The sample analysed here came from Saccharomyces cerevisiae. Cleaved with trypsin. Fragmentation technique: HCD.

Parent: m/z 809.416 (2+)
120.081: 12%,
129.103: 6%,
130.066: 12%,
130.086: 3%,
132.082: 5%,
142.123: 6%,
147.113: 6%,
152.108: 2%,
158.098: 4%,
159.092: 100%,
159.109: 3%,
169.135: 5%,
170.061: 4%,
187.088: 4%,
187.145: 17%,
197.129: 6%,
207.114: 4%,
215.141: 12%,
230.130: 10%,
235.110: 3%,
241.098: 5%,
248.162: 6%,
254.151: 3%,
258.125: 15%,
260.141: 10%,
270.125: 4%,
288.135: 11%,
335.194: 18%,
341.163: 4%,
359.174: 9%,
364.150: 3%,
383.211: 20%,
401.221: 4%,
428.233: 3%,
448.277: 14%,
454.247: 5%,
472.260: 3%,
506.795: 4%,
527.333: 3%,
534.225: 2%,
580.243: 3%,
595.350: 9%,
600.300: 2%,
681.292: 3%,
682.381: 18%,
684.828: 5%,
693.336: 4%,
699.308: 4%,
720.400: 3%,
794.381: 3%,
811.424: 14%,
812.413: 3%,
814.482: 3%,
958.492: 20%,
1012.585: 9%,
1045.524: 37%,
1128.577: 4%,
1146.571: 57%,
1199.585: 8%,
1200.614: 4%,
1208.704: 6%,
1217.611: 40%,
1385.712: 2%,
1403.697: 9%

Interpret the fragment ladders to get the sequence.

Charge 2+ and m/z 809.416 put the neutral mass of the precursor at 1616.817 Da.

From a start of water plus a proton (19.018), the y ions read from the C-terminal end:
y1 147.113: +128.095 = K
y2 248.162: +101.049 = T
y3 335.194: +87.032 = S
y4 448.277: +113.083 = L/I
y5 595.350: +147.073 = F
y6 682.381: +87.031 = S
y7 811.424: +129.043 = E
y8 958.492: +147.068 = F
y9 1045.524: +87.032 = S
y10 1146.571: +101.047 = T
y11 1217.611: +71.040 = A
y12 1403.697: +186.086 = W
Spacing between the final y ion and MH+: 214.13 = a gap that could be L/I + T

Stepping through the b ions from the N-terminus, beginning from a proton (1.007):
b2 215.141: +214.134 = a gap that could be L/I + T
b3 401.221: +186.080 = W
b4 472.260: +71.039 = A

These singly charged ions give only part of the sequence: {214.134}WATSFESFLSTK. Mass does not tell L from I, so L stands for either.

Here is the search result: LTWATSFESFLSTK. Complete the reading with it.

Gap 214.134 -> LT (214.132)
Peptide mass: 1616.809 Da (calculated).

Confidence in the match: almost certain, 99%
Identified fragments:
120.081  immonium F
129.103  y1-H2O
130.086  y1-NH3
147.113  y1
159.092  immonium W
187.145  a2
197.129  b2-H2O
207.114  int(SF-CO)
215.141  b2
230.130  int(WA-CO)
235.110  int(SF)
248.162  y2
258.125  int(WA)
260.141  int(TW-CO)
270.125  int(TW-H2O)
288.135  int(TW)
335.194  y3
341.163  int(TWA-H2O)
359.174  int(TWA)
364.150  int(SFE)
383.211  b3-H2O
401.221  b3
448.277  y4
454.247  b4-H2O
472.260  b4
595.350  y5
600.300  y11-H2O 2+
682.381  y6
693.336  y12-H2O 2+
811.424  y7
958.492  y8
1045.524  y9
1128.577  y10-H2O
1146.571  y10
1199.585  y11-H2O
1217.611  y11
1403.697  y12